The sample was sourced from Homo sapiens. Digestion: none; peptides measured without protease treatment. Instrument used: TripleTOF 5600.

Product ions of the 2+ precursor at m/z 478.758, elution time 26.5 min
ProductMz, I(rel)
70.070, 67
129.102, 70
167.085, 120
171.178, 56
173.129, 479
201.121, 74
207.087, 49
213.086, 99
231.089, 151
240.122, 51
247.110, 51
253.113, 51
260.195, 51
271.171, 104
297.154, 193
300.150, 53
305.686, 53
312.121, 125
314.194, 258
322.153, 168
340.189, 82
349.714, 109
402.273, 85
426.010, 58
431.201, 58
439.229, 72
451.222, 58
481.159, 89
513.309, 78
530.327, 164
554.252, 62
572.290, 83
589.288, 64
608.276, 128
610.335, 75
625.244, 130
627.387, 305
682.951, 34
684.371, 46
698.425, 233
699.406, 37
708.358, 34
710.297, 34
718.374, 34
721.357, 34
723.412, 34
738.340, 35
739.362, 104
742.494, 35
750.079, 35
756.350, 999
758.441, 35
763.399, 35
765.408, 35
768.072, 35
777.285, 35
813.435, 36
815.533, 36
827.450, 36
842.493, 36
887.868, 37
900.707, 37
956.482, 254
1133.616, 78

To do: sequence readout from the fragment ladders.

Precursor neutral mass is 955.501 Da (m/z 478.758, charge state 2+).

Reading the y ions from the C-terminus, with water plus a proton (19.018) as the start:
y2 260.195: +241.177 = a gap that fits K + L/I (order open)
y4 402.273: +142.078 = possibly A + A
y5 530.327: +128.054 = Q
y6 627.387: +97.060 = P
y7 698.425: +71.038 = A
y8 827.450: +129.025 = E
Last y -> MH+ (whole peptide): 129.06 = E

So far the sequence reads EEAPQ{142.078}{241.177}, with masses in place of the unread parts.

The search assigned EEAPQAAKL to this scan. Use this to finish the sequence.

142.078: AA, 142.074 by calculation
241.177: KL, 241.179 by calculation
Total: 955.497 Da calculated, 955.501 Da from the precursor.

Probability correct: 99%
Fragment annotation:
  260.195 y(2) +KL
  402.273 y(4) +AA
  530.327 y(5) +Q
  627.387 y(6) +P
  314.194 y(6)++
  698.425 y(7) +A
  349.714 y(7)++
  827.450 y(8) +E
  513.309 y(5)-NH3
  305.686 y(6)-NH3++
  312.121 b(3)-H2O
  608.276 b(6)-H2O
  297.154 APQ internal